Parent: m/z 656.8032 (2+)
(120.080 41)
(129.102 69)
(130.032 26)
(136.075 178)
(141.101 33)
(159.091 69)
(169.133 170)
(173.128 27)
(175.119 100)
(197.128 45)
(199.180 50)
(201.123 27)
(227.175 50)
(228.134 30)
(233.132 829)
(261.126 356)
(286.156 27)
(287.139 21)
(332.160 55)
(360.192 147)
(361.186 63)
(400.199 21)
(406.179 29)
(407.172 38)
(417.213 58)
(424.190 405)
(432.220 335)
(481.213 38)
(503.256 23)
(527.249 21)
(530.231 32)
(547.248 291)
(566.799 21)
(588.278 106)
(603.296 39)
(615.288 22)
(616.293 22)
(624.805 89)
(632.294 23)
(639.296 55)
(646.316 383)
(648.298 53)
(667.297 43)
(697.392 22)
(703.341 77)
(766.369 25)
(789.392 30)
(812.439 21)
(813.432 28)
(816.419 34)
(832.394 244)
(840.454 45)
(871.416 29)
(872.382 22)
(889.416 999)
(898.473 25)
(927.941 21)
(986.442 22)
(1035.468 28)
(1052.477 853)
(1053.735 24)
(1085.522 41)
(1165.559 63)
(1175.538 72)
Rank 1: M(ox)LYGWVDAGER
Probability: 0.99
Modified residues: oxidation on M1
Molecular formula: C58H85N15O18S
Theoretical neutral mass: 1311.5918 Da
Cleavages seen: 9 of 10
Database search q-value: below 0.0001
Protein's organism: [Clostridium] asparagiforme
Neutral mass: 1311.592 Da
Order not shown by the fragments: G9-E10
Peak labels:
* 136.075 = Imm-Y
* 159.091 = Imm-W
* 175.119 = y1
* 197.128 = b2-CH4SO
* 233.132 = a2
* 261.126 = b2
* 286.156 = y2-H2O
* 287.139 = y2-NH3
* 360.192 = b3-CH4SO
* 361.186 = y3
* 406.179 = b3-H2O
* 407.172 = internal YGW
* 417.213 = b4-CH4SO
* 424.190 = b3
* 432.220 = y4
* 481.213 = b4
* 547.248 = y5
* 603.296 = b5-CH4SO
* 624.805 = precursor-CH4SO 2+
* 639.296 = a5
* 646.316 = y6
* 648.298 = precursor-NH3 2+
* 667.297 = b5
* 766.369 = b6
* 832.394 = y7
* 871.416 = y8-H2O
* 872.382 = y8-NH3
* 889.416 = y8
* 1035.468 = y9-NH3
* 1052.477 = y9
* 1165.559 = y10

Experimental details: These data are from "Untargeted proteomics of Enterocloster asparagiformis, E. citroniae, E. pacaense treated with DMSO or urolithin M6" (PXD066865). Peptides were generated by digestion with trypsin. The mass spectrometer used for acquisition was Orbitrap Fusion.